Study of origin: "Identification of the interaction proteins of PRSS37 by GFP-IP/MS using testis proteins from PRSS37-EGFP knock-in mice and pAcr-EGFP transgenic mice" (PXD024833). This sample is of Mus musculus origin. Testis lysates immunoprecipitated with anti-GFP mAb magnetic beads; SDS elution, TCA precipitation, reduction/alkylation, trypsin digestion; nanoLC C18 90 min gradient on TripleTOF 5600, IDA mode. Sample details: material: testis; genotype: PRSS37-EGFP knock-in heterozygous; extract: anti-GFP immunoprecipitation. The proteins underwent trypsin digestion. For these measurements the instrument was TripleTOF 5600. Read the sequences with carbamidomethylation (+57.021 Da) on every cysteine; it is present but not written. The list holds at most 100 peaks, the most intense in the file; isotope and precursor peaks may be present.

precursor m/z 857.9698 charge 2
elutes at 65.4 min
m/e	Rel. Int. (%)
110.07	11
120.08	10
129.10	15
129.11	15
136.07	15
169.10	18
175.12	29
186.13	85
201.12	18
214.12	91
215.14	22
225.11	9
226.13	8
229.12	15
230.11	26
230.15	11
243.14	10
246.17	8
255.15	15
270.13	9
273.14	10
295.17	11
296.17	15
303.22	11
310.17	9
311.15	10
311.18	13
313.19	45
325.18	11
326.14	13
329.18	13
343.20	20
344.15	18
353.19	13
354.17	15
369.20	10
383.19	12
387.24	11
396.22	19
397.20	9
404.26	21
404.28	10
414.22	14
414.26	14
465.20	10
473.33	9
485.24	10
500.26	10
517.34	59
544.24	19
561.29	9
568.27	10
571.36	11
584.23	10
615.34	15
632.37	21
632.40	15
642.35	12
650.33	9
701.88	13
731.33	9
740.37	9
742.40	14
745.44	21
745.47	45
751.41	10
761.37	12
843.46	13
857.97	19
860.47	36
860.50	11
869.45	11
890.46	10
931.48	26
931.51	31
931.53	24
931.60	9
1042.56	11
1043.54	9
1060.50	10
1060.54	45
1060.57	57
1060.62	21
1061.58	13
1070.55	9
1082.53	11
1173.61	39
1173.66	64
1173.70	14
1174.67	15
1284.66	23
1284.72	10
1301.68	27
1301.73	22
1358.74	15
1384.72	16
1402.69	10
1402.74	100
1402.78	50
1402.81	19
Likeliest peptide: NVVTQLEADLDITKR (0.99)
PTMs: none
Molecular formula: C73H127N21O26
Precursor mass error: -0.6 ppm
Matched intensity: 52%
Bonds covered: 13 of 14
Source protein: Testis-specific gene 10 protein (Tsga10, Q6NY15)
Position in protein: 618-632
Taxon: Mus musculus
Neutral mass: 1713.925 Da
Residues whose order the peaks leave open: N1-V2
Peak identities: y1+ at 175.12 | a2+ at 186.13 | int. VT at 201.12 | b2+ at 214.12 | int. DL at 229.12 | int. TQ at 230.11 | int. TK at 230.15 | int. LE at 243.14 | b3-H2O+ at 295.17 | b3-NH3+ at 296.17 | y2+ at 303.22 | b3+ at 313.19 | int. VTQ at 329.18 | y3-NH3+ at 387.24 | b4-H2O+ at 396.22 | b4-NH3+ at 397.20 | y3+ at 404.26 | y4+ at 517.34 | y5-NH3+ at 615.34 | y5+ at 632.37 | y11-H2O++ at 642.35 | y12++ at 701.88 | y13-H2O++ at 742.40 | y6+ at 745.47 | y13++ at 751.41 | y7-NH3+ at 843.46 | y7+ at 860.47 | y8+ at 931.51 | y9-H2O+ at 1042.56 | y9-NH3+ at 1043.54 | y9+ at 1060.57 | y10+ at 1173.66 | y11-NH3+ at 1284.66 | y11+ at 1301.73 | y12-H2O+ at 1384.72 | y12+ at 1402.74